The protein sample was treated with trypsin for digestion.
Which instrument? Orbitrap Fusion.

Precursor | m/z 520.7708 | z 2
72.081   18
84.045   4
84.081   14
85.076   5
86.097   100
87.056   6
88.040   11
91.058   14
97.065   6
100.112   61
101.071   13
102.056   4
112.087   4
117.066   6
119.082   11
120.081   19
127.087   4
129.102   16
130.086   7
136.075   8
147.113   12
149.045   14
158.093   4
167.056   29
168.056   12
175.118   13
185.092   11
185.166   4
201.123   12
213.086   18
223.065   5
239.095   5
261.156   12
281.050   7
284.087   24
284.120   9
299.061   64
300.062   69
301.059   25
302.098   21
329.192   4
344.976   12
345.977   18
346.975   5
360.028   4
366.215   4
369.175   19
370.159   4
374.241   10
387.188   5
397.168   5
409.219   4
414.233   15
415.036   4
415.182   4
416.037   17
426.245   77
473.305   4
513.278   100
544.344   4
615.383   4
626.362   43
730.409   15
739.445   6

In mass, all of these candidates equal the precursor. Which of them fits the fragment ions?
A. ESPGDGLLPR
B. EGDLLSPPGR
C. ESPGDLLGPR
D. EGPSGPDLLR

B = EGDLLSPPGR.

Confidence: 99%
What each peak is:
ion	m/z
E-H2O immonium	84.045
L/I immonium	86.097
D immonium	88.040
a1	102.056
R-NH3 immonium	112.087
y1-NH3	158.093
y1	175.118
b3-H2O	284.087
b3	302.098
y3	329.192
a4	387.188
b4-H2O	397.168
y4-NH3	409.219
b4	415.182
y4	426.245
y5	513.278
y6	626.362
y7	739.445